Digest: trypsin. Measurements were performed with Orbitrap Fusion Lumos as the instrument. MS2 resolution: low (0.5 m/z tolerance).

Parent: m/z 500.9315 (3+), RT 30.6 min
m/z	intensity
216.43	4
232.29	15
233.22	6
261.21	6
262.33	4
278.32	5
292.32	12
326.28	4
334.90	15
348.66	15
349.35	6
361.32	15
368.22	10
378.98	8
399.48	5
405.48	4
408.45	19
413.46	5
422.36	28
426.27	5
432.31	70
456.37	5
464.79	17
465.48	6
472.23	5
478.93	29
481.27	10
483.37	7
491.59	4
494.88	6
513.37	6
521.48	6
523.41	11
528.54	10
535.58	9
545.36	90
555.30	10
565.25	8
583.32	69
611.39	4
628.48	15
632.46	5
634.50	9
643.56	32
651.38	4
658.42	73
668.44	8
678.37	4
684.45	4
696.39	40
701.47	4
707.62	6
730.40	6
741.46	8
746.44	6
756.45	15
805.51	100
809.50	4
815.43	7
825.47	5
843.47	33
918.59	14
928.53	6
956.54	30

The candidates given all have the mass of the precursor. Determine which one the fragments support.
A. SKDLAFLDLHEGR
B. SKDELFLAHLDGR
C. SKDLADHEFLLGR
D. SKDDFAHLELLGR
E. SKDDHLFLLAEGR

E, which is SKDDHLFLLAEGR. Tally of matched b and y ions: 6 for A, 9 for B, 4 for C, 5 for D and 20 for E.

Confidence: near certain, 99%
Marked peaks:
| m/z | ion |
|---|---|
| 805.51 | y7 |
| 545.36 | y5 |
| 658.42 | y6 |
| 432.31 | y4 |
| 583.32 | b5 |
| 696.39 | b6 |
| 843.47 | b7 |
| 643.56 | y11(2+) |
| 956.54 | b8 |
| 478.93 | b8(2+) |
| 422.36 | b7(2+) |
| 361.32 | y3 |
| 348.66 | b6(2+) |
| 232.29 | y2 |
| 918.59 | y8 |
| 292.32 | b5(2+) |
| 555.30 | a5 |
| 528.54 | y9(2+) |
| 634.50 | y11-H2O(2+) |
| 535.58 | b9(2+) |
| 565.25 | b5-H2O |
| 707.62 | y12(2+) |
| 825.47 | b7-H2O |
| 678.37 | b6-H2O |